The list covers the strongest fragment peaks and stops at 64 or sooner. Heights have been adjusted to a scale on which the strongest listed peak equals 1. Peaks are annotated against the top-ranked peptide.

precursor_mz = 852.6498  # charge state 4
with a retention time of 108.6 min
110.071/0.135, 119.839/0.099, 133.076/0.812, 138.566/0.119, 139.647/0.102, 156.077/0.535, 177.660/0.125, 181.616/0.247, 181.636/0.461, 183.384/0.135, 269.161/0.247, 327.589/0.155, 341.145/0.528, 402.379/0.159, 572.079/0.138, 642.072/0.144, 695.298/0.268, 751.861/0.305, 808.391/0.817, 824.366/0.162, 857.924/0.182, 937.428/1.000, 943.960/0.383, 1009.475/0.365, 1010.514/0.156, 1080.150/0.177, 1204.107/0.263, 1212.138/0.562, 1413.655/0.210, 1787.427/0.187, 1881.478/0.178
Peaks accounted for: 156.077 [y1], 269.161 [y2], 751.861 [y13^2+], 857.924 [y15^2+], 943.960 [y17^2+], 1009.475 [y18^2+], 695.298 [b6], 808.391 [b7], 937.428 [b8], 341.145 [PDQ internal], 110.071 [Imm-H]
Putative peptide: IHEEEGIEPDQLMGDVLYYGDNHSAVVQLH, 0.90
Formula: C149H223N39O51S | Bonds covered: 9 of 29 | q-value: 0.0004 | Measured neutral mass: 3406.570 Da | Peptide ends: one end was not made by the enzyme

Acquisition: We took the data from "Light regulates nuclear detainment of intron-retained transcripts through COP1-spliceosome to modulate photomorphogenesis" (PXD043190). Sample organism: Arabidopsis thaliana. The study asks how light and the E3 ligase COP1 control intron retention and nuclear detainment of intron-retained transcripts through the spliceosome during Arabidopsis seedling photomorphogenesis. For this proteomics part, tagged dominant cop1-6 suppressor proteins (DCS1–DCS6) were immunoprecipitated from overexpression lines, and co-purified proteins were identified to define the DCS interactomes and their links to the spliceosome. Sample conditions: genotype: DCS2 overexpression (YFP tag); treatment: immunoprecipitation bait DCS2 (YFP tag). Digestion protease: trypsin. Peptides were fragmented with HCD and the spectra were recorded on Orbitrap Fusion.